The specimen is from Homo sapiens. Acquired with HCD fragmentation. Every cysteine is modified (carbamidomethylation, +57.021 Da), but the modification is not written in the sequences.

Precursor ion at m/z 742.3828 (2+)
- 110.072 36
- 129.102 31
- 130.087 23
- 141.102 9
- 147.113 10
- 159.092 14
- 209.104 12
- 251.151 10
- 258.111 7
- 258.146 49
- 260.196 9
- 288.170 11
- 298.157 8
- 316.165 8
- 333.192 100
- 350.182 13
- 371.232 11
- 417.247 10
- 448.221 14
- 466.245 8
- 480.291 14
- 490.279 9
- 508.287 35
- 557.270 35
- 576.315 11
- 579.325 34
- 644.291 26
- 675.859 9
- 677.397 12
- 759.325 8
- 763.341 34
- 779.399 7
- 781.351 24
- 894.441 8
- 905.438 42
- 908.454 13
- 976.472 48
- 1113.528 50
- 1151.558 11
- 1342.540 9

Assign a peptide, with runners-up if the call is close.
SGIIHAAEEKDWK
Estimated probability: 99%

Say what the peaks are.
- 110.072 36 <imm(H)>
- 129.102 31 <y1-18>
- 130.087 23 <y1-17>
- 141.102 9 <?>
- 147.113 10 <y1>
- 159.092 14 <imm(W)>
- 209.104 12 <internal HA>
- 251.151 10 <internal IH>
- 258.111 7 <?>
- 258.146 49 <b3>
- 260.196 9 <?>
- 288.170 11 <?>
- 298.157 8 <?>
- 316.165 8 <y2-17>
- 333.192 100 <y2>
- 350.182 13 <?>
- 371.232 11 <b4>
- 417.247 10 <?>
- 448.221 14 <y3>
- 466.245 8 <?>
- 480.291 14 <a5>
- 490.279 9 <b5-18>
- 508.287 35 <b5>
- 557.270 35 <y9^2>
- 576.315 11 <y4>
- 579.325 34 <b6>
- 644.291 26 <?>
- 675.859 9 <?>
- 677.397 12 <?>
- 759.325 8 <?>
- 763.341 34 <?>
- 779.399 7 <b8>
- 781.351 24 <?>
- 894.441 8 <?>
- 905.438 42 <y7>
- 908.454 13 <b9>
- 976.472 48 <y8>
- 1113.528 50 <y9>
- 1151.558 11 <?>
- 1342.540 9 <?>

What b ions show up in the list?
b3, b4, b5, b6, b8 and b9.